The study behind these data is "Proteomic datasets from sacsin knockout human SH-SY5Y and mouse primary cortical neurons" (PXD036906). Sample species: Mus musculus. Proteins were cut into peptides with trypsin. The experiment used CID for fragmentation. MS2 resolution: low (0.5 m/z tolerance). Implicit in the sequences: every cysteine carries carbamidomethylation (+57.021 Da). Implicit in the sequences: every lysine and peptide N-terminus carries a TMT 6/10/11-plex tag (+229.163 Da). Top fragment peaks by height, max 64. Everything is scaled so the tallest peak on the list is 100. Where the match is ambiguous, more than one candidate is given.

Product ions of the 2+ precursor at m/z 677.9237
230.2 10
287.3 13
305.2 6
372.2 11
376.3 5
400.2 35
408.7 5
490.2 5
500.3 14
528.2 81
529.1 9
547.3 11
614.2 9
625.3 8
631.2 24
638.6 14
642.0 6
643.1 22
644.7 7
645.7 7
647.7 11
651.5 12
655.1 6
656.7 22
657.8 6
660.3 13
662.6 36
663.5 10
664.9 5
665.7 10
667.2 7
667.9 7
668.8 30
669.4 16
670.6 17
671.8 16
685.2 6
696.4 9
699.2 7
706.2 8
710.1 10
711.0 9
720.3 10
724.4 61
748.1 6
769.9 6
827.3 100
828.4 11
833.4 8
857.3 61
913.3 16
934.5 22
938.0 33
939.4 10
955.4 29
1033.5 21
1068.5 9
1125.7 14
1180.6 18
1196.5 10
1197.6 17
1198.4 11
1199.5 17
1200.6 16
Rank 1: GLQPVPIVFR
Match probability: 99%
Modifications: only the fixed ones
Molecular formula: C62[13C]4H108N15[15N]O14
Calculated monoisotopic mass: 1353.8335 Da
Precursor mass error: -0.5 ppm
Matched intensity: 45%
Bond coverage: 8 of 9
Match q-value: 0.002
Protein match: Pyruvate dehydrogenase E1 component subunit beta, mitochondrial (Pdhb, Q9D051)
Residues: 136-145
Protein's organism: Mus musculus
Precursor neutral mass: 1353.833 Da
Assigned peaks:
827.3,y7
528.2,b3
724.4,b5
400.2,b2
668.8,parent-H2O^2+
955.4,y8
631.2,y5
934.5,b7
1033.5,b8
1180.6,b9
500.3,a3
828.4,y7 isotope
372.2,a2
1068.5,y9
529.1,b3 isotope
625.3,b4
305.2,y2-NH3